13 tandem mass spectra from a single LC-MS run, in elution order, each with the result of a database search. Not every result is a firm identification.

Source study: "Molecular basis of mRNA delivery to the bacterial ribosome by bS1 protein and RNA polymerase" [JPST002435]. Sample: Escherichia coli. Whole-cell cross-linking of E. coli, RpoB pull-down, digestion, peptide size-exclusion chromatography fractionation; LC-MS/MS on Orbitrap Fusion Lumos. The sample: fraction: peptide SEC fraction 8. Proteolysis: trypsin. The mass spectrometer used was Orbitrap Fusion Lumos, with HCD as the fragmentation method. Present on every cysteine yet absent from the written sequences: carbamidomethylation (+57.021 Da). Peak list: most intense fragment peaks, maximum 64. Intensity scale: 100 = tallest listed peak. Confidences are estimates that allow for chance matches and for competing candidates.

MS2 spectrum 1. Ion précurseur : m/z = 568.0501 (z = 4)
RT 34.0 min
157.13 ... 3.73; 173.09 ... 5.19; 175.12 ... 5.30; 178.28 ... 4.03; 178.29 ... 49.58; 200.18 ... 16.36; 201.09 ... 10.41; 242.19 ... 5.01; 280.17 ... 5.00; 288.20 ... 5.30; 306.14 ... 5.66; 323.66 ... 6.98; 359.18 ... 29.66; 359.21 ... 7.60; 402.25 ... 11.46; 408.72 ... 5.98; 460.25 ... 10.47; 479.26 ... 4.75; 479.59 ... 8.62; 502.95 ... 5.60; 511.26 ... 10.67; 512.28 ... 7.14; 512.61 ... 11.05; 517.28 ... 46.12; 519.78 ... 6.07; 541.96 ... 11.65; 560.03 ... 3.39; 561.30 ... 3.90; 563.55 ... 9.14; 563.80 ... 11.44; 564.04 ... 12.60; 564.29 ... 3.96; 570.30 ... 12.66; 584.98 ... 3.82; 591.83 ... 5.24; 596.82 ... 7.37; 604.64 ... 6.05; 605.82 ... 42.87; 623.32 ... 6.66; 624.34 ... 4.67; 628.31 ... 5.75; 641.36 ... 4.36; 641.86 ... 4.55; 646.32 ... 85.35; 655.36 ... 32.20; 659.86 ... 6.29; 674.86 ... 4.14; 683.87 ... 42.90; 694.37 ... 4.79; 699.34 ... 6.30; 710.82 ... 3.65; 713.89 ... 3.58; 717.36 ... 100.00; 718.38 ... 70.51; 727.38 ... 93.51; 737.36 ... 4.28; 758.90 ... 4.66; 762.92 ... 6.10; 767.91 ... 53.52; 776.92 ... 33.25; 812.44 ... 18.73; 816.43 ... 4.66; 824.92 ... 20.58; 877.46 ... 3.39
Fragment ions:
y1 175.12
y2 288.20
y3 402.25
y4 517.28
y5 646.32
y5^2 323.66
y6 717.36
y6^2 359.18
y7 816.43
y7^2 408.72
b9^2 519.78
b10^2 570.30
b11^2 605.82
b12^2 655.36
b13^2 683.87
b14^2 727.38
b15^2 776.92
b16^2 812.44
b16^3 541.96
b17^3 584.98
b18^3 623.32
y5-18 628.31
y6-18 699.34
b10-18^2 561.30
b11-18^2 596.82
b13-18^2 674.86
b14-18^2 718.38
b15-18^2 767.91
prec-18^4 563.55
prec-17^4 563.80
internal TA 173.09
internal AE 201.09
Proposed sequence: SLGQHRYPVTAVGSVAEDNLR
Match confidence: confident
Bond coverage: 12 of 20 | Precursor neutral mass: 2268.171 Da

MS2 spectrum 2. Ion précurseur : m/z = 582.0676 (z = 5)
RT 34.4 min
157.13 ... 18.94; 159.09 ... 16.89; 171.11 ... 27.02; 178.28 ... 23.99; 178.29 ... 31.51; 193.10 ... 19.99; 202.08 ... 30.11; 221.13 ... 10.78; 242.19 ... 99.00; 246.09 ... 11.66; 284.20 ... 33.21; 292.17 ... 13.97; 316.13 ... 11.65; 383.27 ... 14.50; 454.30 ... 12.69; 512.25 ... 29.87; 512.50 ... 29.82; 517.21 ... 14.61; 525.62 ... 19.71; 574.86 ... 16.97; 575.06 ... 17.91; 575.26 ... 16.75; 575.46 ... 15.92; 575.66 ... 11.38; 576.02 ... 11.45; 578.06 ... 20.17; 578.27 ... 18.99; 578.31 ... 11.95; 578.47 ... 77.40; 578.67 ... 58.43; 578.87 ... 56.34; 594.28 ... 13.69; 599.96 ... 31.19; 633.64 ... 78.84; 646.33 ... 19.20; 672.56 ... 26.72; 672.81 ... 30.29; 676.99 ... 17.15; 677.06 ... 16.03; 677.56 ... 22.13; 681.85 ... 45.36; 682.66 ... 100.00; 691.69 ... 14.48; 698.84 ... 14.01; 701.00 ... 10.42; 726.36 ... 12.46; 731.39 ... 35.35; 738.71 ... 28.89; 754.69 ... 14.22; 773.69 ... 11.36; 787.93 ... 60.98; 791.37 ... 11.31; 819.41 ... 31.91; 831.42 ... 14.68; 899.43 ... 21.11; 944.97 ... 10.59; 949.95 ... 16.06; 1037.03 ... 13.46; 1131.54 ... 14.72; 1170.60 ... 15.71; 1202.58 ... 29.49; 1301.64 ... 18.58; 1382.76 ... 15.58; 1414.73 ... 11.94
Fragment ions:
y12^2 726.36
y14^2 819.41
y15^2 899.43
y15^3 599.96
y16^2 949.95
y16^3 633.64
y17^3 682.66
y19^3 754.69
y20^3 773.69
b2 202.08
b4 517.21
prec-18^5 578.47
prec-17^5 578.67
imm W 159.09
prec-17^5 13C 578.87
Proposed sequence: SNWEAGN[+0.9840]TFTCSVLHEGLHNHHTEK
Match confidence: tentative
Could also be: SNWEAGNTFTCSVLHEGLHNHHTEK as its M+1 isotope (doubtful)
Precursor neutral mass: 2905.302 Da

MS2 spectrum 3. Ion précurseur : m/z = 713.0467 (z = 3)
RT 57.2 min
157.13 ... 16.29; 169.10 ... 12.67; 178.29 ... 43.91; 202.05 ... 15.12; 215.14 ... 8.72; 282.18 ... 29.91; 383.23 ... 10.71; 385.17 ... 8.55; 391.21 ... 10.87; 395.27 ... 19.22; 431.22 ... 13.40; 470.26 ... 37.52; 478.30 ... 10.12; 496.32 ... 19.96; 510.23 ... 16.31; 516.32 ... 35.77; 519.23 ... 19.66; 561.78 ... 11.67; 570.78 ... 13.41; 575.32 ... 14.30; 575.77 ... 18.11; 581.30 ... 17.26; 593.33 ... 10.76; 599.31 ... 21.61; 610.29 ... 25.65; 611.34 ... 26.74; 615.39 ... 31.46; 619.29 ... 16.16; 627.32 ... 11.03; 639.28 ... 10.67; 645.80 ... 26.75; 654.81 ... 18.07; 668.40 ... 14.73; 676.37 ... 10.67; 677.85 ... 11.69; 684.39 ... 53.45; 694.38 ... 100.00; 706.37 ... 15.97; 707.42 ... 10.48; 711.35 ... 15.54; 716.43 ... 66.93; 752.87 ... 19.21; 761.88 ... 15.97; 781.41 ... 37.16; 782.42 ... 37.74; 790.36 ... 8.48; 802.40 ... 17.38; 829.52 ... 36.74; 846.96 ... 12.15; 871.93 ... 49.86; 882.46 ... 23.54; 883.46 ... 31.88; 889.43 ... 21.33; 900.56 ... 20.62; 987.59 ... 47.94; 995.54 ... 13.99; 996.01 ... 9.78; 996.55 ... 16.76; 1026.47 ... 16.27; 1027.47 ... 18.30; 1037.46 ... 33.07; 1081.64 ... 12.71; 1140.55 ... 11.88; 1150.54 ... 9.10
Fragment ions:
y5 516.32
y6 615.39
y7 716.43
y8 829.52
y9 900.56
y10 987.59
b5 639.28
b9 1037.46
b9^2 519.23
b10 1150.54
b10^2 575.77
b11^2 619.29
b12^2 654.81
b13^2 711.35
b14^2 761.88
b19^2 996.01
b9-18^2 510.23
b11-18^2 610.29
b12-18^2 645.80
b14-18^2 752.87
b15-18^2 802.40
internal PVSDIS 599.31
Proposed sequence: E[+14.0157]EQHTPVSDISALTVGQALK
Match confidence: doubtful
Could also be: EE[+14.0157]QHTPVSDISALTVGQALK (doubtful)
Precursor neutral mass: 2136.118 Da

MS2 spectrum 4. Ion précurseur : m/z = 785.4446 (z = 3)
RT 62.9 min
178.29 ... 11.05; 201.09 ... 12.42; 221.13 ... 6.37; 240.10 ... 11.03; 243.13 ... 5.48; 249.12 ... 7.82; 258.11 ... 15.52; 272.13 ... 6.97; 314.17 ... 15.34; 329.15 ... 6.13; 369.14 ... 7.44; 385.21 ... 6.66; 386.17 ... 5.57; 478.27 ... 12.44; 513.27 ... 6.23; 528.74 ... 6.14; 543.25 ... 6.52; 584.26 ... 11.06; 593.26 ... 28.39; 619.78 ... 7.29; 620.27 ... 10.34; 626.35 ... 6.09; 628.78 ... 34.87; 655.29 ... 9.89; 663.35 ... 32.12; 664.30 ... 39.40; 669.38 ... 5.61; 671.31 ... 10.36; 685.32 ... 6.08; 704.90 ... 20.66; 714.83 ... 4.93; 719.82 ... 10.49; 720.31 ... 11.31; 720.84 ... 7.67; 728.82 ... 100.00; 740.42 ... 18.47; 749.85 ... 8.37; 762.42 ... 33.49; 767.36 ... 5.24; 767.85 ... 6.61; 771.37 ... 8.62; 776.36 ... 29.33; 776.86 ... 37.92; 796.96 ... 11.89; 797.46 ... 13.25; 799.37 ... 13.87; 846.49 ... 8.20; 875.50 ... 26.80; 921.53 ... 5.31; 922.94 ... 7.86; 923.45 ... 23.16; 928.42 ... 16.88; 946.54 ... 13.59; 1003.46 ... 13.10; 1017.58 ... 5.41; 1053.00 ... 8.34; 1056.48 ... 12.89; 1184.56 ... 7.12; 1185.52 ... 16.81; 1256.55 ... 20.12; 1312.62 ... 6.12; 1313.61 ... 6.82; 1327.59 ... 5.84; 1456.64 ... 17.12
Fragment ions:
y4 478.27
y6 663.35
y7 762.42
y8 875.50
y9 946.54
y10 1017.58
y18^2 921.53
b5 513.27
b6 626.35
b13^2 669.38
b14^2 704.90
b15^2 740.42
b16^2 796.96
b17^2 846.49
b16^2 13C 797.46
Proposed sequence: AVQDVILKN[+0.9840]GALNAAIVGQPAYK
Match confidence: leaning
Could also be: AVQDVILKNGALN[+0.9840]AAIVGQPAYK (doubtful)
Precursor neutral mass: 2353.312 Da

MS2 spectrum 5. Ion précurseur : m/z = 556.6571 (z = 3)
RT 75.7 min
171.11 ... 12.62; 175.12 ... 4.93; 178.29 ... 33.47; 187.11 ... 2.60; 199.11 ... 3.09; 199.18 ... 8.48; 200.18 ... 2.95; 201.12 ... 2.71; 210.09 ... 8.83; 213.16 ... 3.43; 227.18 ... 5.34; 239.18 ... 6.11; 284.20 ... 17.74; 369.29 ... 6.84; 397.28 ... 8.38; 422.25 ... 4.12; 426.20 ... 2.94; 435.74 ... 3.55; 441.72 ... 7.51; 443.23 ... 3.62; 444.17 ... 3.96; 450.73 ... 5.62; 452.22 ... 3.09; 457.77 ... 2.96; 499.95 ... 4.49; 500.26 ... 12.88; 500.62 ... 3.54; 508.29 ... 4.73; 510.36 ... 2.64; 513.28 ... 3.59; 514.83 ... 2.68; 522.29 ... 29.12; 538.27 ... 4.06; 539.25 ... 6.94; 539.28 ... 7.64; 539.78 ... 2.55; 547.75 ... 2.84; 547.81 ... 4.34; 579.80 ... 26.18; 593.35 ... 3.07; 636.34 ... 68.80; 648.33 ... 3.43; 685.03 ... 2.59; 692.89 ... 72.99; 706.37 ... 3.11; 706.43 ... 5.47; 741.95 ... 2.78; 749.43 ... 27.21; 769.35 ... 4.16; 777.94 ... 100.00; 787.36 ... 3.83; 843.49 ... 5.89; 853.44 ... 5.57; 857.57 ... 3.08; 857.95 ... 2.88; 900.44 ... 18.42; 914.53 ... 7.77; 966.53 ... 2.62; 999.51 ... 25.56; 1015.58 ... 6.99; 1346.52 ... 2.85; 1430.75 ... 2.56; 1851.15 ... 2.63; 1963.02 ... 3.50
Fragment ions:
y1 175.12
y8^2 522.29
y9^2 579.80
y10^2 636.34
y11^2 692.89
y12^2 749.43
y12^3 499.95
y13^2 777.94
b2 171.11
b3 284.20
b4 397.28
b5 510.36
y8-18^2 513.28
a4 369.29
internal LL-28 199.18
internal LL 227.18
Proposed sequence: IGLLLDMPLRDIE[+14.0157]R
Match confidence: tentative
Could also be: IGLLLDMPLR[+14.0157]DIER (doubtful); IGLLLDMPLRD[+14.0157]IER (doubtful)
Precursor neutral mass: 1666.949 Da

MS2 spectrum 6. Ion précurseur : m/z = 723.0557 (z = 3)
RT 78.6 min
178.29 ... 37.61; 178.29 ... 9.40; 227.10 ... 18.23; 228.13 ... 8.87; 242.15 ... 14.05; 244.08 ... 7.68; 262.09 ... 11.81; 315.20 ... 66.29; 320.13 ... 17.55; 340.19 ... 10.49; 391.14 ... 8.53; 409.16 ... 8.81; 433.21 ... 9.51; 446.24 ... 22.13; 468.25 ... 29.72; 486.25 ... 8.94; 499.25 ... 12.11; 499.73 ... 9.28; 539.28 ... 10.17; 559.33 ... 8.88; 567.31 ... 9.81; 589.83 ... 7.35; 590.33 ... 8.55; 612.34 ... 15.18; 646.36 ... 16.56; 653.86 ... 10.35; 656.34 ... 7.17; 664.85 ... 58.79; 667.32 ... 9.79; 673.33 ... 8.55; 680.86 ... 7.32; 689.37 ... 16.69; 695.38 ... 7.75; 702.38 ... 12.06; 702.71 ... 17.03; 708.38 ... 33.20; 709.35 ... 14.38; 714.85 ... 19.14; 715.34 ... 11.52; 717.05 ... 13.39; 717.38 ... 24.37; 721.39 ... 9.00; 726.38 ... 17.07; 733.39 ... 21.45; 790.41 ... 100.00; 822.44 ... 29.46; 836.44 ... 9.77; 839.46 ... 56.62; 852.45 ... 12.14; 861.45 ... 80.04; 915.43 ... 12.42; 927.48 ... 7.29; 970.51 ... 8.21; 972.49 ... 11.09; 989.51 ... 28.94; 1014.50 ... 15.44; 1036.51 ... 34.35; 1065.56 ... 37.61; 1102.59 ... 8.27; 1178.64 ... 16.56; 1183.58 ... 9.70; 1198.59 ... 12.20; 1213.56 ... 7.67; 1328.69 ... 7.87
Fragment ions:
y3 315.20
y4 446.24
y5 559.33
y6 646.36
y7 733.39
y8 790.41
y9 861.45
y10 989.51
y11 1102.59
y13 1328.69
y13^2 664.85
y14^2 721.39
b3 242.15
b5 499.25
b6 612.34
b7 726.38
b8 839.46
b10 1065.56
b11 1178.64
y10-17 972.49
y10-18^2 486.25
y13-17^2 656.34
b7-17 709.35
b8-17 822.44
prec-18^3 717.05
prec-17^3 717.38
internal PE 227.10
internal LN 228.13
internal LPE 340.19
internal PELQ 468.25
internal PELQA 539.28
Proposed sequence: AGLNE[+14.0157]INLPELQAGSSIMPAK
Match confidence: fairly confident
Bond coverage: 14 of 20 | Precursor neutral mass: 2166.145 Da

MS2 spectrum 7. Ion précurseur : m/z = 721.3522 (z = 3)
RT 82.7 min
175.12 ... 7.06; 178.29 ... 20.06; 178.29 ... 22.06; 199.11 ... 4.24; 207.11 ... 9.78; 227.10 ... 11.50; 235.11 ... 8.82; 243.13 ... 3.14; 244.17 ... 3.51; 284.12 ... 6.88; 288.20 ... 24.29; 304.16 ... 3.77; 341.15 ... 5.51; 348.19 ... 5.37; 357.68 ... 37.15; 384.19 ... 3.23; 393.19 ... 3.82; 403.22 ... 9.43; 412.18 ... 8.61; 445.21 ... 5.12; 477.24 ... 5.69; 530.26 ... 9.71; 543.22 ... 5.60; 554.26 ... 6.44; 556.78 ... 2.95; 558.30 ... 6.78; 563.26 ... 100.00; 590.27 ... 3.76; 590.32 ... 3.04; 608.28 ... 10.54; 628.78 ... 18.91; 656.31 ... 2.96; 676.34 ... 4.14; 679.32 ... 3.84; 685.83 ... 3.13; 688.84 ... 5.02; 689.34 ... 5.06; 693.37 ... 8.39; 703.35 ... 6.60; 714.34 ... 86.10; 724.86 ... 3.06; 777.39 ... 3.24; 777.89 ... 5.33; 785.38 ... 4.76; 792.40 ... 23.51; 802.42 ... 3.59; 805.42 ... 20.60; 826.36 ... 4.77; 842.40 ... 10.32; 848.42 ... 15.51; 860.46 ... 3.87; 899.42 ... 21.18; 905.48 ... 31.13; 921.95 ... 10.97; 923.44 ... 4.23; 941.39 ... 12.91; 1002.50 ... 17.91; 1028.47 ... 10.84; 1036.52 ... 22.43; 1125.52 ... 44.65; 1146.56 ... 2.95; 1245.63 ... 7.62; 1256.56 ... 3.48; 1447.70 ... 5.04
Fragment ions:
y1 175.12
y2 304.16
y4 530.26
y6 714.34
y6^2 357.68
y7 785.38
y7^2 393.19
y8 842.40
y9 899.42
y10 1028.47
y11 1125.52
y11^2 563.26
y12 1256.56
y12^2 628.78
y15^2 777.39
b2 235.11
b3 348.19
b4 477.24
b5 608.28
b7 792.40
b8 905.48
b9 1036.52
b14 1447.70
y7-18^2 384.19
y11-18^2 554.26
b5-18 590.27
b6-18 703.35
a2 207.11
internal PE-28 199.11
internal PE 227.10
internal LE 243.13
internal PEG 284.12
internal PEGG 341.15
internal PEGGA 412.18
internal EMLA 445.21
y15^2 13C 777.89
Proposed sequence: AYLEMLALMPEGGAPSPEER as its M+1 isotope
Match confidence: confident
Bond coverage: 15 of 19 | Precursor neutral mass: 2161.035 Da (M+1 peak)

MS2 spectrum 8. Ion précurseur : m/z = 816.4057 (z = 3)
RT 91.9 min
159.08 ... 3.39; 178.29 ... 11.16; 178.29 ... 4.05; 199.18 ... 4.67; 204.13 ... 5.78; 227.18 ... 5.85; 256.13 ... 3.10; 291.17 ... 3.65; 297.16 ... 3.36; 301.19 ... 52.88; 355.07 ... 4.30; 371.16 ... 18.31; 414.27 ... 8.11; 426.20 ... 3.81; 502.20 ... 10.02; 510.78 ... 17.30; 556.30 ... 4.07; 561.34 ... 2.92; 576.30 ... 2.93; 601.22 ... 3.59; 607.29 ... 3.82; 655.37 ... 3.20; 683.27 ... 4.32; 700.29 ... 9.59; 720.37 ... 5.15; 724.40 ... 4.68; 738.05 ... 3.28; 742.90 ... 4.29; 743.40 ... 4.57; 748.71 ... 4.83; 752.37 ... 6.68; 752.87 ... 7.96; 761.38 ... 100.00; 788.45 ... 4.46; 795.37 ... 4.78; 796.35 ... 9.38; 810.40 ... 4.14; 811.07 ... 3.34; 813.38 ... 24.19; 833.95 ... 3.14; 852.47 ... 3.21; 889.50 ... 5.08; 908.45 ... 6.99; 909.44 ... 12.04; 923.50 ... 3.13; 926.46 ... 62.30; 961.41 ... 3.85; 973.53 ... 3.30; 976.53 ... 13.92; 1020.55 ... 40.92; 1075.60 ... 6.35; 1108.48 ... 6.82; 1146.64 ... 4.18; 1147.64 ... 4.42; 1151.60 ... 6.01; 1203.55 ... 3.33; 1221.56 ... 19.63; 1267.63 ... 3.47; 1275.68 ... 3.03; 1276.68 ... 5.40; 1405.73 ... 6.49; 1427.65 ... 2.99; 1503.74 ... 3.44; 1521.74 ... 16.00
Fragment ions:
y2 204.13
y3 301.19
y4 414.27
y5 561.34
y6 724.40
y7 852.47
y8 923.50
y9 1020.55
y9^2 510.78
y10 1151.60
y10^2 576.30
y14 1521.74
y14^2 761.38
b6 601.22
b7 700.29
b8 813.38
b9 926.46
b14 1427.65
y14-18 1503.74
y14-18^2 752.37
b7-17 683.27
b8-18 795.37
b8-17 796.35
b9-18 908.45
b9-17 909.44
a2 159.08
prec-18^3 810.40
internal LI-28 199.18
internal LI 227.18
internal PGT 256.13
internal PAQ 297.16
internal PGTD 371.16
internal PGTDM 502.20
internal PAQYF 607.29
internal PAQYFL 720.37
y14-18^2 13C 752.87
Proposed sequence: DAQGNDVLIPGTDMPAQYFLPGK
Match confidence: confident
Bond coverage: 13 of 22 | Precursor neutral mass: 2446.195 Da

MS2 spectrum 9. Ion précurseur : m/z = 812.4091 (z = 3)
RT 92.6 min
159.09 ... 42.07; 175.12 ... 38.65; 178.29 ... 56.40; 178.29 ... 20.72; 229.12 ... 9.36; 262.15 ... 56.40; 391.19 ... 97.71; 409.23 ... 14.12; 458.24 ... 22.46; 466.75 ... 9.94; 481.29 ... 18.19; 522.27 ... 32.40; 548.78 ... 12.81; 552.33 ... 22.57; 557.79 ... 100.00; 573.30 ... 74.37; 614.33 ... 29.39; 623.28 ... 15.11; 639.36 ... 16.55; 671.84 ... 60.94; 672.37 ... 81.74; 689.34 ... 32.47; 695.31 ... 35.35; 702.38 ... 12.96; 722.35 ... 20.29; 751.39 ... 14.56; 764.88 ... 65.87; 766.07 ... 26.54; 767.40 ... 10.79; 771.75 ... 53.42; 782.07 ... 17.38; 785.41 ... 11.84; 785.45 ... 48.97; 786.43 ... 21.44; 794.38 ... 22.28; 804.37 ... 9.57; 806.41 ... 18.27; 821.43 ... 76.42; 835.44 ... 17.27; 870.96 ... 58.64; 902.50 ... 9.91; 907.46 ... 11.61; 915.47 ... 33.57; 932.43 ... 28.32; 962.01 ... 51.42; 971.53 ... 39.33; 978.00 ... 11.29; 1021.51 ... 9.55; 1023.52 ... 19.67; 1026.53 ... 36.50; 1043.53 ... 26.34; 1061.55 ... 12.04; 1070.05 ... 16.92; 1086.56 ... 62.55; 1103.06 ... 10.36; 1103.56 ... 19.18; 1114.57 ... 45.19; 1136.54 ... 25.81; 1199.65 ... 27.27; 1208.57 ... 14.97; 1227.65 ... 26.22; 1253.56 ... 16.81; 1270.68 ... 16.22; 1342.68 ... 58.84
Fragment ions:
y1 175.12
y7 689.34
y8 804.37
y10 932.43
y13 1253.56
b7 785.41
b7-18 767.40
imm W 159.09
Proposed sequence: QAIEETLPWLSSFGADPAGGMTR as its M+1 isotope
Match confidence: fairly confident
Bond coverage: 6 of 22 | Precursor neutral mass: 2434.205 Da (M+1 peak)

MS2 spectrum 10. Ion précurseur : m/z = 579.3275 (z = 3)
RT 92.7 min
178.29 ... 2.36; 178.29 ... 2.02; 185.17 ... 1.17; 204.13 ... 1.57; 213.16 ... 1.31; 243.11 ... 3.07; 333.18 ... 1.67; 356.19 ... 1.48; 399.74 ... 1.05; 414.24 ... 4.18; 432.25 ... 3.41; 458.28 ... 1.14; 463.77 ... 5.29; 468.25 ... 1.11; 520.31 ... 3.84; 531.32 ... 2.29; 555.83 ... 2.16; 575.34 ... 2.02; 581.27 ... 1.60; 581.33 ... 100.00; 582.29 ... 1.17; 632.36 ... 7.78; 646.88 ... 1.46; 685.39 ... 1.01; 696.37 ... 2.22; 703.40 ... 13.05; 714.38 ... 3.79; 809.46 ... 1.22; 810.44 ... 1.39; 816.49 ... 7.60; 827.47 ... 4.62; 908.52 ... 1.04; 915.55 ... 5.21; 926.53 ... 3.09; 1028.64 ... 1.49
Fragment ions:
y2 204.13
y8 810.44
b2 243.11
b3 356.19
b7 714.38
b8 827.47
b9 926.53
b7-18 696.37
b8-18 809.46
b9-18 908.52
Proposed sequence: NQLGSTIIVLATVAEGK + a sodium ion in place of a proton (+21.982 Da) (site open)
Match confidence: tentative
Precursor neutral mass: 1734.961 Da

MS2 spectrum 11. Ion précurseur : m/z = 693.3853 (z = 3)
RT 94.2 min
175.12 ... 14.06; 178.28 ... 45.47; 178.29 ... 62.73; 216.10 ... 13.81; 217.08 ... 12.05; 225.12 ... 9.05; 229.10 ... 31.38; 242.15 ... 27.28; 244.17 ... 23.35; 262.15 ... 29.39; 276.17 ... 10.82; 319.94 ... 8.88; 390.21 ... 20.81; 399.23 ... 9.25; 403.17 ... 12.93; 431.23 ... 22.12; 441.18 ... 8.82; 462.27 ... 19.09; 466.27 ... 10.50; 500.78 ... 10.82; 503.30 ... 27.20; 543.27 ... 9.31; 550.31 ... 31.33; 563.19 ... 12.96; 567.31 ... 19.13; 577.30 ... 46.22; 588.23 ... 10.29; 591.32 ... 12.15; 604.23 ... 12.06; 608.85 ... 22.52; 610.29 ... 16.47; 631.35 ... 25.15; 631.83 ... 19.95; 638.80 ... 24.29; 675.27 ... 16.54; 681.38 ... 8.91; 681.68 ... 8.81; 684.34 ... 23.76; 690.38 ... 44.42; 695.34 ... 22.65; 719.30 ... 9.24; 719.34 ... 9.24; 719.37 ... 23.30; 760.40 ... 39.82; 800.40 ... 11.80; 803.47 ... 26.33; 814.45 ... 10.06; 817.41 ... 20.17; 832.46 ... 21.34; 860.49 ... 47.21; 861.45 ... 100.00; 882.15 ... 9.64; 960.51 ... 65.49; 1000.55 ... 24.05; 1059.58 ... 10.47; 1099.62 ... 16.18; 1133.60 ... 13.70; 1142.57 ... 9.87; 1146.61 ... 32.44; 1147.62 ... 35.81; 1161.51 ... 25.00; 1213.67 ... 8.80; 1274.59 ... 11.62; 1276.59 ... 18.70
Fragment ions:
y1 175.12
y2 262.15
y3 390.21
y4 503.30
y5 631.35
y6 760.40
y7 861.45
y7^2 431.23
y8 960.51
y9 1059.58
y10 1146.61
b2 242.15
b5 591.32
b6 719.37
b7 832.46
b2-17 225.12
b7-18 814.45
b9-18 1000.55
b10-18 1099.62
y10 13C 1147.62
Proposed sequence: LQTFTQIVSVVTEQIQSR as its M+1 isotope
Match confidence: confident
Bond coverage: 14 of 17 | Precursor neutral mass: 2077.134 Da (M+1 peak)

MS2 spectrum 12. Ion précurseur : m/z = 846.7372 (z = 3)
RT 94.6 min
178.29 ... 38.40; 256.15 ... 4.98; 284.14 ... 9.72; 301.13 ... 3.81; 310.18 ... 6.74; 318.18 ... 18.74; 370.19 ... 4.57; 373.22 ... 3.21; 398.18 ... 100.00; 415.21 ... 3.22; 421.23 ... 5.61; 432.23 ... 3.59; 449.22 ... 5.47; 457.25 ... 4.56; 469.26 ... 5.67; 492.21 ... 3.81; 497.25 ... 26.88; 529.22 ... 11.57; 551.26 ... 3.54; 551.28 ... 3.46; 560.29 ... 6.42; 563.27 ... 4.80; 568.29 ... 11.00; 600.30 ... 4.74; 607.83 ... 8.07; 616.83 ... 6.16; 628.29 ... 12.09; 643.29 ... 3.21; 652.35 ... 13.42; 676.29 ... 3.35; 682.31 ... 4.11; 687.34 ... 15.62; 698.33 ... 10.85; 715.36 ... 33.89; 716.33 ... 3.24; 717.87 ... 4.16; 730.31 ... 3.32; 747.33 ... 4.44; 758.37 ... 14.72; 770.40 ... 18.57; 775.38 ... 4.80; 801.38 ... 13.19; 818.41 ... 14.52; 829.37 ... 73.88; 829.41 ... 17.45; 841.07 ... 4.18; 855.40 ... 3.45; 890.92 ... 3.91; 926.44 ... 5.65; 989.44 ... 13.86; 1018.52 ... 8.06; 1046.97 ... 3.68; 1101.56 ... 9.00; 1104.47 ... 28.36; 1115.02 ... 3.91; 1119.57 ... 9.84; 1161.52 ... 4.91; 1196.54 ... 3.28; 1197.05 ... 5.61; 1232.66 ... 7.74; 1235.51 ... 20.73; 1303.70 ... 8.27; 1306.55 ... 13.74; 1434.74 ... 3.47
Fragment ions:
y2 310.18
y3 457.25
y4 600.30
y5 687.34
y6 758.37
y7 829.41
y7^2 415.21
y8 989.44
y9 1104.47
y10 1235.51
y11 1306.55
b5 492.21
b10 1018.52
b11 1119.57
b11^2 560.29
b12 1232.66
b12^2 616.83
b13 1303.70
b13^2 652.35
b14 1434.74
b14^2 717.87
b15^2 775.38
b16^2 855.40
b17^2 890.92
b18^2 926.44
b21^2 1115.02
b22^2 1196.54
b11-18 1101.56
b11-18^2 551.28
b12-18^2 607.83
prec-17^3 841.07
b22^2 13C 1197.05
Proposed sequence: AAGYELGKDITLAMDCAASE[+14.0157]FYK
Match confidence: fairly confident
Bond coverage: 14 of 22 | Precursor neutral mass: 2537.190 Da

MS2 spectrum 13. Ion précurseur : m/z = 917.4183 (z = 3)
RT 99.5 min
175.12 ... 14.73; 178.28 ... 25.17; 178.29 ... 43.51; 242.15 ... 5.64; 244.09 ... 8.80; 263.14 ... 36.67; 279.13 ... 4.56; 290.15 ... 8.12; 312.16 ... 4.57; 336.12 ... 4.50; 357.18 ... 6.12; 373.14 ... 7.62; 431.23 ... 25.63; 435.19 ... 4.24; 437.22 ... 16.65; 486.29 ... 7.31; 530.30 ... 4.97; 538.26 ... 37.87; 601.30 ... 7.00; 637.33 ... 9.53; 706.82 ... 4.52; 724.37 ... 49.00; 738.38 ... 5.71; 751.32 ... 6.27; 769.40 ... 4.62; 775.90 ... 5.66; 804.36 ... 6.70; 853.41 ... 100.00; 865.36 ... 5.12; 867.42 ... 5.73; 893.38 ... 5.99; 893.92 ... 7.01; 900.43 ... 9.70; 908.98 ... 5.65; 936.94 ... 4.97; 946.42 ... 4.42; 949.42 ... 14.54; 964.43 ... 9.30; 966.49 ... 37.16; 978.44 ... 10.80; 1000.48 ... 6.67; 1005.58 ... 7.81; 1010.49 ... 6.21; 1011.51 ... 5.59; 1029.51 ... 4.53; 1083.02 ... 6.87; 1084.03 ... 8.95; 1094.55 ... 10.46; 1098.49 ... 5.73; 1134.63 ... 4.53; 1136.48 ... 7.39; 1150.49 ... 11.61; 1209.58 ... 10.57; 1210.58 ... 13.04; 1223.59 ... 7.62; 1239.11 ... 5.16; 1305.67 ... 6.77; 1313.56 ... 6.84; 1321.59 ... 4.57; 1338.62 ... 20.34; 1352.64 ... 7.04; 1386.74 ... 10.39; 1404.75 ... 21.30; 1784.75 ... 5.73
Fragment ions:
y1 175.12
y2 290.15
y3 437.22
y4 538.26
y5 637.33
y6 724.37
y7 853.41
y8 966.49
y9 1094.55
y10 1209.58
y11 1338.62
y17^2 1000.48
b6 751.32
b7 865.36
b8 978.44
b10 1150.49
b11 1313.56
b15 1784.75
y11-17 1321.59
a2 279.13
internal QI 242.15
internal DQ 244.09
internal YV 263.14
internal GDY 336.12
internal DQI 357.18
internal EDQ 373.14
internal GDYV 435.19
y10 13C 1210.58
Proposed sequence: YE[+14.0157]DESLNLGDYVEDQIESVTFDR
Match confidence: tentative
Could also be: YEDE[+14.0157]SLNLGDYVEDQIESVTFDR (doubtful); YED[+14.0157]ESLNLGDYVEDQIESVTFDR (doubtful)
Precursor neutral mass: 2749.233 Da